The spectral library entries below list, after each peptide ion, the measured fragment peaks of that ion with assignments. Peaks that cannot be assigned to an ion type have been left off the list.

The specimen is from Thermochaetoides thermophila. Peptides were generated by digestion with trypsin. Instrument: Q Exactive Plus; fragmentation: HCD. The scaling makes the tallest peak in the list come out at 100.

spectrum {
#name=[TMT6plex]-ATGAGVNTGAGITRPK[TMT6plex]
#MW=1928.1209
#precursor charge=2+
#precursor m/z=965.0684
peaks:
956.557 100 "precursor-NH3^2"
230.169 43 "intact tag"
956.062 39 "precursor-H2O^2"
686.406 26 "b6"
301.206 23 "b1"
1399.816 22 "y12"
1243.726 19 "y10"
1628.923 18 "y15"
728.906 17 "b14^2"
1028.636 15 "y8"
814.966 15 "y15^2"
530.312 13 "b4"
402.254 13 "b2"
587.334 11 "b5"
473.327 11 "y2"
1129.683 10 "y9"
800.444 9 "b7"
502.318 8 "a4"
1029.551 8 "b10"
459.276 8 "b3"
273.211 7 "a1"
1470.855 7 "y13"
900.585 7 "y6"
730.479 6 "y4"
901.496 6 "b8"
1199.662 5 "b12"
658.408 5 "a6"
764.445 5 "y14^2"
958.515 5 "b9"
1457.801 4 "b14 13C"
374.259 4 "a2"
1456.805 4 "b14"
}
Estimated probability: 0.99

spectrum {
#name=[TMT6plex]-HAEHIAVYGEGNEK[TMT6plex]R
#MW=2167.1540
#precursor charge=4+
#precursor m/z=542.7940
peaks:
676.361 100 "y10^2"
352.686 58 "b4^2"
567.307 38 "b3"
640.842 34 "y9^2"
591.308 32 "y8^2"
704.367 24 "b4"
110.071 24 "Imm-H"
732.903 22 "y11^2"
444.747 14 "b6^2"
509.776 11 "y7^2"
409.228 11 "b5^2"
416.744 6 "y5^2"
438.265 6 "b2"
230.170 5 "intact tag"
367.228 5 "b1"
266.691 5 "y2^2"
136.075 4 "Imm-Y"
539.312 4 "a3"
175.118 4 "y1"
1181.606 3 "y8"
494.281 3 "b7^2"
1018.546 3 "y7"
223.155 2 "int. HI-CO"
185.128 2 "int. IA"
582.797 2 "y8-NH3^2"
143.117 2 "int. AV-CO"
284.157 2 "b3^2"
1001.519 2 "y7-NH3"
815.454 2 "y5-NH3"
667.854 2 "y10-NH3^2"
832.486 1 "y5"
801.430 1 "y12^2"
817.453 1 "b5"
267.108 1 "int. EH"
157.133 1 "int. IA-CO"
343.681 1 "b4-H2O^2"
532.375 1 "y2"
758.434 1 "y4-NH3"
339.233 1 "a1"
515.348 1 "y2-NH3"
644.389 1 "y3-NH3"
171.112 1 "int. AV"
251.149 1 "int. HI"
686.357 1 "b4-H2O"
667.355 1 "y10-H2O^2"
}
Estimated probability: 0.99

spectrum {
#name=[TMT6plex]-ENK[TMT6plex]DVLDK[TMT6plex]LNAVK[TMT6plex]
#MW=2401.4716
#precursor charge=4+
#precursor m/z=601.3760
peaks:
636.863 100 "b7^2"
565.886 94 "y6^2"
473.273 90 "b4^2"
230.170 86 "intact tag"
597.370 67 "precursor-NH3^4 13C"
597.120 62 "precursor-NH3^4"
729.476 61 "y9^2"
376.275 60 "y1"
643.386 39 "b11^3"
660.425 38 "y4"
619.704 30 "b10^3"
596.872 29 "precursor-H2O^4"
475.343 25 "y2"
676.409 24 "b12^3"
546.381 23 "y3"
581.692 23 "b9^3"
682.093 22 "y12^3"
679.944 19 "y8^2"
623.399 16 "y7^2"
522.805 16 "b5^2"
543.996 15 "b8^3"
579.348 14 "b6^2"
773.508 14 "y5"
359.213 12 "b1"
786.992 11 "y10^2"
}
Estimated probability: 0.99